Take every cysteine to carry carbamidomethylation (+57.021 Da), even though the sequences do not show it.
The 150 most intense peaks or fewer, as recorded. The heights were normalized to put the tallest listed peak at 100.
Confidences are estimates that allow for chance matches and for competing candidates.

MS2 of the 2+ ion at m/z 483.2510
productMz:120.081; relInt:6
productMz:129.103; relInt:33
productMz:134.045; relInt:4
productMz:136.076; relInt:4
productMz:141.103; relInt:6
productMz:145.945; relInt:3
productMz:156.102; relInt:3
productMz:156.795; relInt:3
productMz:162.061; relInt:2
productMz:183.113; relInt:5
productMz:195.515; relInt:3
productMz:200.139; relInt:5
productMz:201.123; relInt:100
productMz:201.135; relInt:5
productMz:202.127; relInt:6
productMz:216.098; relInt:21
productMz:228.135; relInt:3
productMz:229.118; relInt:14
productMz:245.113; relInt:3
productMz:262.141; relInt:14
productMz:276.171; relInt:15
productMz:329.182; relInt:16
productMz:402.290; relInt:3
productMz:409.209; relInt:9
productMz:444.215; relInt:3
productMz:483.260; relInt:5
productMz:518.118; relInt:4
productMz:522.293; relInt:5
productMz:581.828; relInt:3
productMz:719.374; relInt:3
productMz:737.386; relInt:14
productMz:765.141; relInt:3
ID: DITNIFKD
How sure: 0.99
Alternatives: n/a
Molecular formula: C43H68N10O15; Precursor mass error: +0.9 ppm; Cleavages seen: 5 of 7; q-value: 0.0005; Observed mass: 964.487 Da; Stretches of unproven order: D1-I2, T3-N4
Marked peaks:
120.081  F immonium
134.045  y_1
200.139  internal-NI-CO
201.123  a_2
202.127  a_2 M+1
216.098  internal-TN
228.135  internal-NI
229.118  b_2
245.113  y_2-NH3
262.141  y_2
276.171  internal-FK
329.182  internal-ITN
409.209  y_3
522.293  y_4
719.374  y_6-H2O
737.386  y_6

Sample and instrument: The sample was sourced from Trichoplusia ni. Sample details: strain: High Five cells; material: purified recombinant human UBR4/KCMF1/CALM1 complex with copurified insect proteins; extract: HisTrap affinity and size-exclusion purification. Digestion: Asp-N. Fragmentation: HCD; instrument: Orbitrap Exploris 480.